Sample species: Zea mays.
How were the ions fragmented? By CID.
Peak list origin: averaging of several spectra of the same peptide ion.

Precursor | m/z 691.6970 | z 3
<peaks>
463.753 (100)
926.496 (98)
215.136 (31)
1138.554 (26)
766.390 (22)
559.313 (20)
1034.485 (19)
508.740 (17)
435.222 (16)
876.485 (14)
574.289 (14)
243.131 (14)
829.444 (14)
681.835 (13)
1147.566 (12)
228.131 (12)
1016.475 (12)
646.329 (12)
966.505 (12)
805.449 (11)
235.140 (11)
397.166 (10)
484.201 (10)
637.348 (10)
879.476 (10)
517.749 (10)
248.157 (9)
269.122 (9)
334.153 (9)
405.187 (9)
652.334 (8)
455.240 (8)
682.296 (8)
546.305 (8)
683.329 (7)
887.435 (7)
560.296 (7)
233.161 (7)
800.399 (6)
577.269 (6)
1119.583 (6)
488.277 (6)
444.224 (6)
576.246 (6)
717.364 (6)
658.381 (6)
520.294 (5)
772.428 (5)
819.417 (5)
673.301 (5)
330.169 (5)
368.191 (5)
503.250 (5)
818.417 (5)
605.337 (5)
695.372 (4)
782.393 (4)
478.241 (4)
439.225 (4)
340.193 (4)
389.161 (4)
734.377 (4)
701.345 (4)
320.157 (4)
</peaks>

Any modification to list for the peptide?
No reportable modification.

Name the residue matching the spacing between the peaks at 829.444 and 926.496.
The spacing of 97.052 matches proline (P), whose residue mass is 97.053.

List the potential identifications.
WFALQATSEIPGNVANVQK
Certainty: 99%
Not ruled out: none

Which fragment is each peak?
215.14 = EI-CO internal, 228.13 = VQ internal, 243.13 = EI internal, 269.12 = PGN internal, 334.15 = b2, 368.19 = PGNV internal, 389.16 = ATSE internal, 405.19 = b3, 439.23 = PGNVA internal, 455.24 = y9-NH3 2+, 463.75 = y9 2+, 488.28 = y4, 520.29 = y10 2+, 559.31 = y5, 646.33 = b5, 658.38 = y6, 717.36 = b6, 772.43 = y7, 800.40 = b7-H2O, 818.42 = b7, 829.44 = y8, 887.44 = b8-H2O, 926.50 = y9, 1016.48 = b9-H2O, 1034.49 = b9, 1119.58 = a10, 1147.57 = b10

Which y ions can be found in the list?
y4, y5, y6, y7, y8, y9 and y10.

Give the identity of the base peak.
m/z: 463.753 | Ion: y9 2+ | Description: the last 9 residues (PGNVANVQK), charge 2+

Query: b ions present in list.
b2, b3, b5, b6, b7, b9 and b10.

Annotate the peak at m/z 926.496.
Ion: y9. m/z: 926.496. Corresponds to the last 9 residues (PGNVANVQK), charge 1+.